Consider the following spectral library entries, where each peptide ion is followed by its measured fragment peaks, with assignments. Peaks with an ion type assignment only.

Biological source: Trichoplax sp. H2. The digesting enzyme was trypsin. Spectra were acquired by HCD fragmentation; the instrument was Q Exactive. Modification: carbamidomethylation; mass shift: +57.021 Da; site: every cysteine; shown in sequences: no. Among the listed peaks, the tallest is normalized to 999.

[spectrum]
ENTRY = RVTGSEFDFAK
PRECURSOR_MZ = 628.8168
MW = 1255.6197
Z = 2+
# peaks
120.08, 999 [immonium F]
129.10, 604 [y(1)-H2O]
130.09, 427 [y(1)-NH3]
147.11, 621 [y(1)]
189.09, 41 [int. SE-CO]
200.14, 136 [y(2)-H2O]
201.12, 46 [y(2)-NH3]
217.08, 124 [int. SE]
218.15, 411 [y(2)]
235.11, 70 [int. FD-CO]
256.18, 25 [b(2)]
263.10, 125 [int. FD]
357.22, 22 [b(3)]
365.22, 301 [y(3)]
446.71, 31 [b(8)++]
501.28, 25 [b(5)]
777.38, 78 [b(7)]
875.39, 44 [b(8)-NH3]
892.42, 783 [b(8)]
1039.49, 183 [b(9)]
1082.52, 89 [y(10)-H2O]
1110.53, 204 [b(10)]
Match confidence: 99%